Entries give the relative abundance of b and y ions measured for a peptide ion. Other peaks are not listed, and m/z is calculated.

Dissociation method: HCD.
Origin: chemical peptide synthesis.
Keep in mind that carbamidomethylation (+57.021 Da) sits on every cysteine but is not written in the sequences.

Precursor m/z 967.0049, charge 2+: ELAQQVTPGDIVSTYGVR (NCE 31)
(175.119 5) (y1)
(243.134 9) (b2)
(314.171 4) (b3)
(331.209 6) (y3)
(442.230 6) (b4)
(494.272 4) (y4)
(570.288 6) (b5)
(582.306 3) (y11 2+)
(595.320 2) (y5)
(669.357 4) (b6)
(682.352 9) (y6)
(770.404 2) (b7)
(781.420 6) (y7)
(894.504 16) (y8)
(1009.531 2) (y9)
(1066.553 5) (y10)
(1163.605 100) (y11)
(1264.653 54) (y12)
(1363.722 27) (y13)
(1491.780 10) (y14)
(1619.839 2) (y15)

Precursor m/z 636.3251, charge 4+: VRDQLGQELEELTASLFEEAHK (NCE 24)
(147.113 2) (y1)
(250.135 2) (b4 2+)
(256.177 2) (b2)
(284.172 3) (y2)
(306.677 4) (b5 2+)
(335.188 11) (b6 2+)
(355.209 3) (y3)
(380.685 2) (y6 2+)
(399.217 18) (b7 2+)
(463.738 38) (b8 2+)
(480.743 2) (y8 2+)
(484.251 4) (y4)
(499.262 27) (b4)
(501.916 2) (y13 3+)
(516.261 7) (y9 2+)
(520.280 13) (b9 2+)
(539.610 8) (y14 3+)
(566.785 22) (y10 2+)
(582.625 2) (y15 3+)
(584.801 6) (b10 2+)
(612.346 38) (b5)
(613.294 7) (y5)
(623.327 21) (y11 2+)
(625.311 5) (y16 3+)
(644.318 2) (y17 3+)
(649.323 2) (b11 2+)
(669.368 25) (b6)
(682.013 2) (y18 3+)
(687.849 47) (y12 2+)
(705.865 2) (b12 2+)
(752.370 100) (y13 2+)
(756.389 1) (b13 2+)
(760.362 15) (y6)
(797.426 22) (b7)
(808.912 64) (y14 2+)
(873.446 59) (y7)
(926.469 35) (b8)
(937.463 11) (y16 2+)
(960.479 13) (y8)
(965.973 11) (y17 2+)
(1022.515 2) (y18 2+)
(1031.516 10) (y9)
(1039.553 5) (b9)
(1132.563 10) (y10)
(1245.647 3) (y11)

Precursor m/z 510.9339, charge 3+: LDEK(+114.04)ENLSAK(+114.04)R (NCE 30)
(175.119 9) (y1)
(229.118 14) (b2)
(244.651 2) (y3 2+)
(288.167 5) (y4 2+)
(344.709 2) (y5 2+)
(358.161 2) (b3)
(417.257 13) (y2)
(422.196 3) (b6 2+)
(478.738 2) (b7 2+)
(488.294 37) (y3)
(575.326 100) (y4)
(587.320 5) (y8 2+)
(600.299 3) (b4)
(651.842 3) (y9 2+)
(688.410 14) (y5)
(709.355 6) (y10 2+)
(729.341 7) (b5)
(802.453 9) (y6)
(843.384 13) (b6)
(931.496 8) (y7)

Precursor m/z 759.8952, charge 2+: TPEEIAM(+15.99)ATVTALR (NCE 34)
(175.119 23) (y1)
(199.108 54) (b2)
(288.203 6) (y2)
(328.150 43) (b3)
(359.240 12) (y3)
(439.742 2) (y8 2+)
(457.193 100) (b4)
(460.288 23) (y4)
(475.260 2) (y9 2+)
(559.356 20) (y5)
(570.277 23) (b5)
(596.324 2) (y11 2+)
(641.314 9) (b6)
(660.404 33) (y6)
(709.371 26) (y13 2+)
(731.441 60) (y7)
(788.349 2) (b7)
(878.476 38) (y8)
(949.514 90) (y9)
(1062.598 32) (y10)
(1191.640 24) (y11)
(1320.683 17) (y12)

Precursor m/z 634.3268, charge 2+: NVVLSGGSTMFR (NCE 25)
(175.119 3) (y1)
(214.119 72) (b2)
(313.187 80) (b3)
(322.187 3) (y2)
(421.695 2) (y8 2+)
(426.271 14) (b4)
(478.237 3) (y9 2+)
(513.303 7) (b5)
(527.771 7) (y10 2+)
(554.276 2) (y4)
(641.308 4) (y5)
(698.329 11) (y6)
(755.350 44) (y7)
(842.383 99) (y8)
(955.467 100) (y9)
(1054.535 83) (y10)

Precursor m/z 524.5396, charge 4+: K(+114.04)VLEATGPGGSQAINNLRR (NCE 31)
(175.119 6) (y1)
(342.214 5) (b2)
(378.716 2) (b6 2+)
(393.241 2) (y6 2+)
(428.237 76) (y12 3+)
(428.759 5) (y7 2+)
(447.244 10) (y13 3+)
(455.298 6) (b3)
(492.789 8) (y8 2+)
(512.775 5) (b10 2+)
(536.305 11) (y9 2+)
(564.815 24) (y10 2+)
(584.340 14) (b4)
(593.326 100) (y11 2+)
(641.852 85) (y12 2+)
(655.377 17) (b5)
(670.363 44) (y13 2+)
(720.887 11) (y14 2+)
(756.406 8) (y15 2+)
(813.446 9) (b7)
(820.927 2) (y16 2+)